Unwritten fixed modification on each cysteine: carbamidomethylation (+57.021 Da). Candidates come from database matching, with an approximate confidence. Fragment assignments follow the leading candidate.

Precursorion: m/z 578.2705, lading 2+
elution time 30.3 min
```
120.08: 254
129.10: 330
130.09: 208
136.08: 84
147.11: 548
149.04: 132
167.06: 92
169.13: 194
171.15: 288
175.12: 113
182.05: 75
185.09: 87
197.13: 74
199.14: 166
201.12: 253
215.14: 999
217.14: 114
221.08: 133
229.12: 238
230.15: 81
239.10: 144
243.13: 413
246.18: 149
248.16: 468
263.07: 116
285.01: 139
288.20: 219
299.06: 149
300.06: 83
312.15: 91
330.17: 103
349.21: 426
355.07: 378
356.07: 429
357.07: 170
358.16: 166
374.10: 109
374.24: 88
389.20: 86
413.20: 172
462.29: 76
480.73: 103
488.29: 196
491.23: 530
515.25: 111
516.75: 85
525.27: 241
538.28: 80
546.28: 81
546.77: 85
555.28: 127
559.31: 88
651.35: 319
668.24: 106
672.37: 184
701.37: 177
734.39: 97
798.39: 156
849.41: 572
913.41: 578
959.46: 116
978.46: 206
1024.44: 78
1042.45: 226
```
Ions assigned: 215.14 (a2) | 913.41 (y7) | 849.41 (y7-CH4SO) | 147.11 (y1) | 243.13 (b2) | 129.10 (y1-H2O) | 651.35 (y5) | 1042.45 (y8) | 130.09 (y1-NH3) | 978.46 (y8-CH4SO) | 488.29 (y4) | 358.16 (b3) | 798.39 (y6) | 246.18 (y2) | 330.17 (a3) | 374.24 (y3) | 546.77 (prec-CH4SO^2+ M+1) | 136.08 (Y immonium) | 546.28 (prec-CH4SO^2+) | 1024.44 (y8-H2O)
Candidates: {"LEDM(ox)YNQVK": "99%"}
Mass error: -1.1 ppm
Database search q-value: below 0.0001
Observed mass: 1154.526 Da

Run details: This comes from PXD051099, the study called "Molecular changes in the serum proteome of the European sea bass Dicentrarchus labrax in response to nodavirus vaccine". Organism of origin: Dicentrarchus labrax. Conditions of this sample: material: blood serum. Peptides were produced with trypsin as the protease. Spectra from Orbitrap Exploris 480.